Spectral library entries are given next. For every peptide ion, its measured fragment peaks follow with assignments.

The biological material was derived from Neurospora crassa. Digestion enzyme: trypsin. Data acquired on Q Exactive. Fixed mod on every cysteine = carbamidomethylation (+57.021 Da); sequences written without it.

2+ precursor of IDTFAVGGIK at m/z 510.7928
110.072=0.17
116.071=0.07
120.081=0.36 Imm-F
129.103=1.00 y1-H2O+
130.087=0.15 y1-NH3+
136.076=0.19
143.118=0.10
147.113=0.24 y1+
155.082=0.07
155.118=0.04
157.134=0.06
158.093=0.04
159.092=0.07
169.097=0.04
171.113=0.07
175.119=0.21
183.113=0.17
187.144=0.04
197.128=0.05
199.108=0.06
199.181=0.12
200.139=0.05
201.124=0.27 a2+
215.140=0.07
217.082=0.04
219.113=0.04
221.129=0.21
228.134=0.04 AVG internal
229.119=0.26 b2+
243.133=0.04
249.124=0.10
251.151=0.04
260.197=0.07 y2+
279.134=0.04
285.157=0.06 AVGG internal
294.181=0.12
299.208=0.07 y3-H2O+
302.150=0.04 TFA-H2O internal
312.156=0.04 b3-H2O+
317.219=0.08 y3+
320.161=0.09 TFA internal
346.140=0.08 DTF-H2O internal
364.150=0.06 DTF internal
370.247=0.05
374.241=0.32 y4+
435.188=0.08 DTFA internal
438.233=0.06
473.309=0.21 y5+
544.346=0.27 y6+
552.266=0.05
570.277=0.04
593.334=0.04
630.287=0.04
665.350=0.05
691.416=0.14 y7+
766.403=0.05
792.463=0.15 y8+
797.435=0.10
818.431=0.04
863.451=0.09
889.479=0.08 y9-H2O+
894.486=0.15
907.489=0.13 y9+
908.504=0.05
Match probability: 99%

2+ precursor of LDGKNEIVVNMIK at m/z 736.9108
104.053=0.11 Imm-M
110.071=0.04
120.081=0.80
129.103=1.00 y1-H2O+
130.087=0.22 y1-NH3+
136.076=0.20
141.103=0.11
147.113=0.36 y1+
169.098=0.09
175.120=0.10
183.114=0.05
186.124=0.35
201.123=0.05 a2+
214.119=0.13
216.098=0.03
217.097=0.14
218.096=0.03
226.119=0.03
229.119=0.14 b2+
235.108=0.15
244.093=0.22
246.090=0.06
249.160=0.04
258.145=0.12 a3+
260.197=0.17 y2+
262.118=0.04
263.102=0.13
276.158=0.06
283.139=0.28
300.168=0.05 GKN internal
301.148=0.03 DGK internal
311.132=0.03
313.187=0.10 VVN internal
345.161=0.05 VNM internal
357.176=0.13 NEI internal
359.174=0.05 NMI internal
375.224=0.05
391.236=0.11 y3+
396.227=0.03 b4-H2O+
444.226=0.04 VVNM internal
446.260=0.11
456.246=0.10 NEIV internal
458.240=0.04 VNMI internal
488.254=0.03 y4-NH3+
505.282=0.23 y4+
510.267=0.04 b5-H2O+
511.253=0.04 b5-NH3+
528.281=0.04 b5+
542.298=0.03
544.234=0.03
550.321=0.04
557.305=0.04
604.349=0.25 y5+
616.309=0.03
657.323=0.05 b6+
703.414=0.21 y6+
756.388=0.03
770.405=0.11 b7+
816.497=0.13 y7+
869.463=0.06 b8+
945.543=0.05 y8+
968.530=0.04 b9+
1059.581=0.19 y9+
1082.576=0.04 b10+
Match probability: 99%

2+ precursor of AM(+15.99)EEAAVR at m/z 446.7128
101.072=0.05
102.056=0.07 Imm-E
110.072=0.37
112.088=0.10 Imm-R-NH3
113.072=0.05
115.087=0.10
116.017=0.12
116.071=0.11
120.081=0.33
127.087=0.07
129.103=0.51
130.087=0.09
133.043=0.38
136.076=0.17
138.055=0.50
139.050=0.14
141.103=0.05
147.113=0.17
155.082=0.15 b2-CH4SO+
157.109=0.05 y1-H2O+
157.134=0.06
158.093=0.17 y1-NH3+
160.054=0.05
161.038=0.12
174.056=0.05
175.119=1.00 y1+
178.065=0.53
201.124=0.05
202.053=0.10
204.080=0.06
213.034=0.09
213.088=0.05
219.081=0.05 b2+
226.155=0.08
229.130=0.13
233.165=0.10
244.166=0.27
246.157=0.04
252.146=0.07
295.151=0.06
312.179=0.12
345.224=0.06 y3+
355.197=0.07
358.651=0.06
371.183=0.07
387.191=0.05
388.222=0.06
388.719=0.06
399.179=0.05
402.246=0.06
414.716=0.07 precursor-CH4SO++
416.261=0.17 y4+
428.263=0.06
429.250=0.08
459.248=0.09
513.259=0.05
516.267=0.14
545.304=0.14 y5+
556.263=0.09
573.290=0.74
630.347=0.09
656.340=0.07 y6-H2O+
674.347=0.31 y6+
733.319=0.25
Match probability: 99%

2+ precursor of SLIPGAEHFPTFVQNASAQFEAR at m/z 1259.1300
101.072=0.04 Imm-Q
110.072=0.20 Imm-H
120.081=0.12 Imm-F
129.103=0.04
136.076=0.03
155.081=0.11 PG internal
158.093=0.04 y1-NH3+
159.092=0.03
162.104=0.04
173.129=0.20 a2+
175.119=0.20 y1+
184.074=0.03
190.098=0.04
198.124=0.03
201.124=0.29 b2+
226.119=0.22 PGA internal
246.156=0.19 y2+
249.099=0.05 EH-H2O internal
257.141=0.17 HF-CO internal
267.109=0.13 EH internal
285.135=0.24 HF internal
297.154=0.04
327.169=0.04
328.163=0.03
338.146=0.04 AEH internal
355.161=0.41 PGAE internal
372.189=0.09
414.174=0.09 EHF internal
457.207=0.04
457.832=0.03
464.226=0.28
474.211=0.04
492.221=0.55 PGAEH internal
509.247=0.03
545.319=0.05
594.269=0.04
611.293=0.31
612.288=0.05
639.288=0.58 PGAEHF internal
650.334=0.03 y5+
670.331=0.03
711.352=0.03
795.466=0.05
805.418=0.04 b8+
808.394=0.04 y7+
879.430=0.03 y8+
906.485=0.03
924.495=0.04 a9+
925.477=0.03 b18-H2O++
925.955=0.08 b18-NH3++
952.483=0.13 b9+
993.466=0.11 y9+
1094.023=0.04 y20-NH3++
1102.529=0.19 y20++
1121.526=0.13 y10+
1194.682=0.39
1220.597=0.05 y11+
1367.662=0.04 y12+
1468.670=0.08
1548.717=0.10 y14-NH3+
1565.769=1.00 y14+
1712.805=0.13
1849.829=0.05
1850.890=0.05 b18-NH3+
Match probability: 99%

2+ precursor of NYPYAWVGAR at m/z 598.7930
104.053=0.09
110.072=0.20
116.071=0.08
120.081=0.67
127.087=0.10
129.103=0.47
136.076=1.00 Imm-Y
146.060=0.24
147.113=0.10
155.082=0.13
157.097=0.18
158.091=0.13 y1-NH3+
159.092=0.08 Imm-W
169.134=0.23
175.120=0.52 y1+
183.149=0.16
184.074=0.13
188.071=0.10
191.081=0.11
197.129=0.11
199.181=0.15
203.118=0.08
211.144=0.14
227.176=0.21
228.134=0.12 VGA internal
233.093=0.26
233.129=0.45
233.164=0.15
250.119=0.80 a2+
254.150=0.09
260.197=0.08
261.124=0.27
261.158=0.08
270.182=0.13
286.152=0.09 y3-NH3+
294.182=0.22
303.178=0.14 y3+
312.192=0.12
332.161=0.28 PYA internal
340.261=0.08
402.248=0.17 y4+
428.264=0.29
429.215=0.10
459.255=0.08
460.256=0.11
549.244=0.08
556.313=0.17
557.313=0.23
588.327=0.25 y5+
596.345=0.08
613.337=0.11
614.336=0.22
620.281=0.11
653.372=0.19
659.364=0.59 y6+
671.388=0.14
691.321=0.30
777.399=0.11
778.397=0.12
822.437=0.36 y7+
849.493=0.19
867.505=0.08
919.479=0.97 y8+
969.430=0.09
Match probability: 99%